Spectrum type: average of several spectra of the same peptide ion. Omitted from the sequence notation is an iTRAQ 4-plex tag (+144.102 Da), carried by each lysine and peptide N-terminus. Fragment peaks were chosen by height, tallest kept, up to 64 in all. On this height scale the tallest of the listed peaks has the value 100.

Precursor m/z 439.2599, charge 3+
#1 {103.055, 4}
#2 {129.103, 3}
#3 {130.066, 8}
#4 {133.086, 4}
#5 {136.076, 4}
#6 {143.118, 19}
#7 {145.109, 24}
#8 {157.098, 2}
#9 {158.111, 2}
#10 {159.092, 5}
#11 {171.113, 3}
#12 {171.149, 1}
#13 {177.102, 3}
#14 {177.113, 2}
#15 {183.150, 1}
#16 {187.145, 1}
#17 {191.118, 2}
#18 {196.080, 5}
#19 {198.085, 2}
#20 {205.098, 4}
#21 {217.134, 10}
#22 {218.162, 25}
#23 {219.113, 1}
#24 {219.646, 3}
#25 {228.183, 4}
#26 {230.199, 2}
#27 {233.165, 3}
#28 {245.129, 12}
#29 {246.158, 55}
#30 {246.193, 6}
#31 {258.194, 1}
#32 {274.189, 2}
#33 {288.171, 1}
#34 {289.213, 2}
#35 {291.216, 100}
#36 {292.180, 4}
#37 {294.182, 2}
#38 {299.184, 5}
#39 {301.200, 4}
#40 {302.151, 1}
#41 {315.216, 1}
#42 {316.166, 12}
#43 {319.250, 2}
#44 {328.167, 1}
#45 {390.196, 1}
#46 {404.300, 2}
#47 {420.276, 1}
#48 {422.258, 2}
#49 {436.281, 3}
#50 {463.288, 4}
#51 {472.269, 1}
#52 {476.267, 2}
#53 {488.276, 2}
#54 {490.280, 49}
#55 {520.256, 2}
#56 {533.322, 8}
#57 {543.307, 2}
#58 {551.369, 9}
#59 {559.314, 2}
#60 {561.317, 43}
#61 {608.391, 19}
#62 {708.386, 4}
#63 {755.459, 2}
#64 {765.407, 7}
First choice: TPFAFGLFK
Confidence: high
Other contenders: none in contention
Modified residues: only the fixed ones
Formula: C61[13C]6H98N12[15N]2O13
Calculated mass: 1314.7580 Da
Bond coverage: 7 of 8
Order taken from the database: P2-F3
Peak annotations: y1 291.22, y2++ 219.65, y3 551.37, y4 608.39, y5 755.46, b1 246.16, b3 490.28, b4 561.32, b5 708.39, b6 765.41, y1-NH3 274.19, y2-H2O 420.28, b3-H2O 472.27, b4-H2O 543.31, a1 218.16, a2 315.22, a4 533.32, internal GL-CO 143.12, internal GL 171.11, internal FG-CO 177.10, internal FA-CO 191.12, internal FG 205.10, internal PF-CO 217.13, internal FA 219.11, internal PF 245.13, internal PFA 316.17, internal PFAFG 520.26, whole tag 145.11

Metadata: The sample was prepared from Plasmodium falciparum. Fragment ions were generated by HCD.